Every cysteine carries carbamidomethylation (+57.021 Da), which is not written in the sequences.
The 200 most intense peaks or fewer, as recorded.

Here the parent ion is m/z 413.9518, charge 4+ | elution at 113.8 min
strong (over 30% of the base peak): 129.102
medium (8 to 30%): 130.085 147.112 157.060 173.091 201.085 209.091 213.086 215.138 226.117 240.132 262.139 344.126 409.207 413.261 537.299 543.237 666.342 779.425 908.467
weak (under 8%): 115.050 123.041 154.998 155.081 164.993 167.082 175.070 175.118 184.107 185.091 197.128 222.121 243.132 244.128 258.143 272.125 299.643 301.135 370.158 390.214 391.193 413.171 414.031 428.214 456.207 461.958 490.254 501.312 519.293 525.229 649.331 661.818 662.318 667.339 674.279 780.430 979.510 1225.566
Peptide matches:
1. SDKPDMAEIEKFDK 99%
Chemical formula: C71H113N17O26S | Mass error: +1.1 ppm | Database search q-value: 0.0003 | Observed mass: 1651.778 Da | Residues whose order the peaks leave open: S1-K3
Explained peaks: 129.10 y1-18, 130.09 y1-17, 147.11 y1, 173.09 internal-AE-28, 175.07 a2, 185.09 internal-PD-28, 201.09 internal-AE, 213.09 internal-PD, 215.14 internal-EI-28, 240.13 internal-EK-18, 243.13 internal-EI, 244.13 y2-18, 258.14 internal-EK, 262.14 y2, 272.13 b5^2+, 344.13 internal-PDM, 390.21 y6^2+, 391.19 y3-18, 409.21 y3, 428.21 b4, 456.21 internal-DKPD, 490.25 y8^2+, 519.29 y4-18, 525.23 b5-18, 537.30 y4, 543.24 b5, 661.82 y11^2+, 662.32 y11^2+ isotope, 666.34 y5, 667.34 y5 isotope, 674.28 b6, 779.43 y6, 780.43 y6 isotope, 908.47 y7, 979.51 y8, 1225.57 y10

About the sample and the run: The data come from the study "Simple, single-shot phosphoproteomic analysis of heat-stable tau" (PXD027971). Species in the dataset: Macaca mulatta and Rattus norvegicus. Recorded for this sample: material: dorsolateral prefrontal cortex; time: 19.5 years of age; age group: aged, low tau phosphorylation; extract: heat-stable fraction, TiO2 phosphopeptide enrichment. The enzyme used for digestion was trypsin. The measurements were made on Q Exactive.